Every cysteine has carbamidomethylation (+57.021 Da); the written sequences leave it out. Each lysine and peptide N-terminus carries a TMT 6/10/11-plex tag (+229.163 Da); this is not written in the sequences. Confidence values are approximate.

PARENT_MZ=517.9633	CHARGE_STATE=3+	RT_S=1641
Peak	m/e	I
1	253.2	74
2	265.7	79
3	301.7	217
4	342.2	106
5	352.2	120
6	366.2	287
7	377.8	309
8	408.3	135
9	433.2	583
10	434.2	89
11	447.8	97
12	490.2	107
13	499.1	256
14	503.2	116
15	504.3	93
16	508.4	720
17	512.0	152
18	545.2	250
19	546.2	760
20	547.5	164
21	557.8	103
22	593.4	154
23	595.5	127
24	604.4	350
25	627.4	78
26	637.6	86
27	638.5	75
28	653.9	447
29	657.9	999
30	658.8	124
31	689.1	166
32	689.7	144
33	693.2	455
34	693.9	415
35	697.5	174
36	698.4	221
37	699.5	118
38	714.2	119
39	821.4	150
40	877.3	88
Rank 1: TRDEYLSLVAR
Confidence in the match: 0.99
PTMs: only the fixed ones | Chemical formula: C65[13C]4H115N18[15N]O21 | Precursor mass error: +3.9 ppm | Intensity explained: 24% | Backbone bonds with an ion: 7 of 10 | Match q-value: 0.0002 | Organism: Homo sapiens
Peaks accounted for:
301.7: b3 2+
366.2: b4 2+
447.8: b5 2+
512.0: precursor-H2O 3+
545.2: y5
604.4: b8 2+
653.9: b9 2+
689.7: b10 2+
714.2: b4-NH3
821.4: y7

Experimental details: The sample under study is from Homo sapiens. Recorded for this sample: material: cultured cells (cell lysate); medium: RPMI with 10% FBS. Proteolysis was carried out with trypsin. The peptide ions were fragmented by CID; the mass spectrometer was Orbitrap Fusion Lumos. Expect fragment mass errors of up to 0.5 m/z.